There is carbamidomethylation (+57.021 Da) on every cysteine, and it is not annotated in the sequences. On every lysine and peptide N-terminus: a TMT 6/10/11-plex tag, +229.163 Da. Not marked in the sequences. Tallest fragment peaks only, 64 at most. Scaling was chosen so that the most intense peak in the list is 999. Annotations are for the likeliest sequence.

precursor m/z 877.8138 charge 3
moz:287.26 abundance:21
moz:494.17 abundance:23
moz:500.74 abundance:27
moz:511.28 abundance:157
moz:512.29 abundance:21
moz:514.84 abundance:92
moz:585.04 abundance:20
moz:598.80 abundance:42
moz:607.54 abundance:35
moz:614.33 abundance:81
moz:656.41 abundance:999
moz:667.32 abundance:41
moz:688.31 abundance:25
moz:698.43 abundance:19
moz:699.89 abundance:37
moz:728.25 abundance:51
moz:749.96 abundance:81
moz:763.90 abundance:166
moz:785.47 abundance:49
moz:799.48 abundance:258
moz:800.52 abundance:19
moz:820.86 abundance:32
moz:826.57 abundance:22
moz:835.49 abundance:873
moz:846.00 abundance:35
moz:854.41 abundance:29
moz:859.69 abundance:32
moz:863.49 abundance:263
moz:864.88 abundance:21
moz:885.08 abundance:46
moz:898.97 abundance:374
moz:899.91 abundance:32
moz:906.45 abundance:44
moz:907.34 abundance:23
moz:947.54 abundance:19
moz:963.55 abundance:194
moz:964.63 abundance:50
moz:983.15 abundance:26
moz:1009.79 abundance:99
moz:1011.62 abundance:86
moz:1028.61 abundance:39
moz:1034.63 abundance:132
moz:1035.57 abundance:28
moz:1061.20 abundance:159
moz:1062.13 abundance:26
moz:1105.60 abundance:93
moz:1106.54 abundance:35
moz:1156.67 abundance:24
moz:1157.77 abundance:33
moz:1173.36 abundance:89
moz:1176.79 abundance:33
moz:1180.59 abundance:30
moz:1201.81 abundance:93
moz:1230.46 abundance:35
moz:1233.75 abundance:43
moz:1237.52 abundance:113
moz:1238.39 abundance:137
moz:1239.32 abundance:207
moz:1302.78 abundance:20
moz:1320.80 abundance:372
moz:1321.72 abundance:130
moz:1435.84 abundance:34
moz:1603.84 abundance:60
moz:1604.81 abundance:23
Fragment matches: y5 511.28; y7 667.32; y9 835.49; y10 906.45; y11 963.55; y12 1034.63; y13 1105.60; y14 1176.79; y15 1233.75; y16 1320.80; y17 1435.84; y19 1603.84; y21²⁺ 1009.79; y24²⁺ 1173.36; b1 287.26; b4 614.33; b6 1028.61; b6²⁺ 514.84; b8²⁺ 598.80; b9²⁺ 656.41; b10²⁺ 699.89; b12²⁺ 763.90; b13²⁺ 799.48; b15²⁺ 863.49; b16²⁺ 898.97; b18²⁺ 983.15; b20²⁺ 1061.20; b23²⁺ 1180.59; b19²⁺ or b6-NH3 1011.62; y5 iso1 512.29; y10 iso1 907.34; y11 iso1 964.63; y12 iso1 1035.57; y13 iso1 1106.54; y16 iso1 1321.72; y19 iso1 1604.81
Candidate: GPTEGKPADSGAAAGAPAGVPAAPR (confidence 0.99)
PTMs: only the fixed ones
Formula: C108[13C]8H189N31[15N]2O36
Error: +0.5 ppm
Matched intensity: 80%
Protein's organism: Paratrimastix pyriformis
Order taken from the database: P2-E4, G5-K6, P7-A8, P17-A18, G19-V20, P21-A23, P24-R25

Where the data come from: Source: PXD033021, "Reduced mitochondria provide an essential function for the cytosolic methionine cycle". The sample was taken from Paratrimastix pyriformis. Experimental condition: material: cells; tmt channels: differential centrifugation subcellular fractions (LOPIT). The peptides come from proteins digested with trypsin. The peptide ions were fragmented by CID; the mass spectrometer was Orbitrap Fusion. Fragment m/z values are accurate only to about 0.5.